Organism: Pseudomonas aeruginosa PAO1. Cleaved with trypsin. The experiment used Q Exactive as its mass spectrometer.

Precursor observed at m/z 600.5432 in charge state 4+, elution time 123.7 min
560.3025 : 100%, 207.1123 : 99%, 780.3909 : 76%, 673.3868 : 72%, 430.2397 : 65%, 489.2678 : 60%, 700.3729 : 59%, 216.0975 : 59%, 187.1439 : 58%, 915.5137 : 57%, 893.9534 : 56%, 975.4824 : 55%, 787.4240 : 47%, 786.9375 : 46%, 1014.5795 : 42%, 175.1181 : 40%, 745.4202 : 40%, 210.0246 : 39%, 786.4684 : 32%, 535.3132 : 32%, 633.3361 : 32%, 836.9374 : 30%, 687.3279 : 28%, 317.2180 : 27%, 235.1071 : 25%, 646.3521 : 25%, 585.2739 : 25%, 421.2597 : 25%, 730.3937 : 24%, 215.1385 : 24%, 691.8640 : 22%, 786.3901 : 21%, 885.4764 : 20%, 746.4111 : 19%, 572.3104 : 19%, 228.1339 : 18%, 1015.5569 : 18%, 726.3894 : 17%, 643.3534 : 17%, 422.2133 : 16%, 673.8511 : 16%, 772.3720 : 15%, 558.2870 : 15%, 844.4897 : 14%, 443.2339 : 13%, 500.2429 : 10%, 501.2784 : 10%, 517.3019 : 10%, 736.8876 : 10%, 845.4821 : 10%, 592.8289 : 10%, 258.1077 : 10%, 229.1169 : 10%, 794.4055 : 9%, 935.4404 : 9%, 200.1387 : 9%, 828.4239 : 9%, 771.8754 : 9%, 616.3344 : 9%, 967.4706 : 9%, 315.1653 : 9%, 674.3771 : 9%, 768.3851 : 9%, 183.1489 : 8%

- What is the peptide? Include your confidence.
  AYSQYNLC[Carbamidomethyl]NTDLDRHIFLR
Estimated probability: 99%

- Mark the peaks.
  m/z 207.1123: a_2
m/z 780.3909: y_12^2
m/z 700.3729: y_11^2
m/z 893.9534: y_14^2
m/z 975.4824: y_15^2
m/z 175.1181: y_1
m/z 535.3132: y_8^2
m/z 836.9374: y_13^2
m/z 235.1071: b_2
m/z 421.2597: y_6^2
m/z 691.8640: y_11-17^2
m/z 643.3534: y_10^2
m/z 772.3720: y_12-17^2 13C
m/z 558.2870: y_13^3
m/z 500.2429: internal DLDR
m/z 592.8289: y_9^2
m/z 828.4239: y_13-17^2
m/z 771.8754: y_12-17^2